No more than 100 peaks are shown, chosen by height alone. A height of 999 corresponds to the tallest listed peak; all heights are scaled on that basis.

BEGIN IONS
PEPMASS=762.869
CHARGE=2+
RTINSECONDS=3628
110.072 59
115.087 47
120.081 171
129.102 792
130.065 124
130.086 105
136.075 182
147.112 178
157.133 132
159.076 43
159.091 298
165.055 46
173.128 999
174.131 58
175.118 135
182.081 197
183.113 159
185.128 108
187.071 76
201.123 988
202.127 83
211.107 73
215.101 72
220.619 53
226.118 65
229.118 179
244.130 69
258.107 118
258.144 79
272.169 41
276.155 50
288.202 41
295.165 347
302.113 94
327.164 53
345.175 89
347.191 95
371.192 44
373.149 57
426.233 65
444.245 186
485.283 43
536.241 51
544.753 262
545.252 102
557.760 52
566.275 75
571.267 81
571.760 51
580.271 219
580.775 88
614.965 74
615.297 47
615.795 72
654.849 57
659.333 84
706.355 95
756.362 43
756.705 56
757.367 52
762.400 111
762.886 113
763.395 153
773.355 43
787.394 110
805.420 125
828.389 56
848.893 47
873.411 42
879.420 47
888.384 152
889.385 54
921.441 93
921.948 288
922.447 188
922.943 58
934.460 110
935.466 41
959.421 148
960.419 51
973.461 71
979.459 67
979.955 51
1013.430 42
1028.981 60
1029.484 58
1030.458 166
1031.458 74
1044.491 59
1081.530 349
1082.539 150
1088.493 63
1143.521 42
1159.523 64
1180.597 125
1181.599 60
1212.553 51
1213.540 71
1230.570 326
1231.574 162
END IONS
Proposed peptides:
#1 SISDKQQWDAAIY, 0.99
Chemical formula: C68H101N17O23 | Calculated monoisotopic mass: 1523.7256 Da | Backbone bonds with an ion: 8 of 12 | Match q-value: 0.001 | Source protein: Dynamin-like GTPase OPA1, mitochondrial (OPA1, O60313) | Protein positions: 734-746 | Protein's organism: Homo sapiens | Observed mass: 1523.723 Da | Peptide ends: one end was not made by the enzyme
Assignments:
136.075	imm Y
157.133	int AI-28
159.076	int DA-28
159.091	imm W
173.128	a2
174.131	a2 13C
182.081	y1
183.113	b2-18
185.128	int AI
187.071	int DA
201.123	b2
202.127	b2 13C
244.130	int DK
258.107	int DAA
295.165	y2
302.113	int WD
371.192	int DAAI
373.149	int WDA
444.245	int ISDK
536.241	b9-17^2
544.753	b9^2
545.252	b9^2 13C
571.267	b10-18^2
571.760	b10-17^2
580.271	b10^2
580.775	b10^2 13C
615.795	b11^2
659.333	b6
787.394	b7
973.461	b8
1088.493	b9
1159.523	b10
1212.553	b11-18
1213.540	b11-17
1230.570	b11
1231.574	b11 13C

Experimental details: The sample analysed here came from Homo sapiens. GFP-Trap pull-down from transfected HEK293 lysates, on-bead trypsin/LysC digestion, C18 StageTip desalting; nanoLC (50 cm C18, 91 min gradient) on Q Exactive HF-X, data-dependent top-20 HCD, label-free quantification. Sample details: strain: HEK293; material: cell lysate; extract: GFP-Trap affinity pull-down. The proteins had been digested by trypsin. The mass spectrometer used was Q Exactive HF-X, with HCD as the fragmentation method.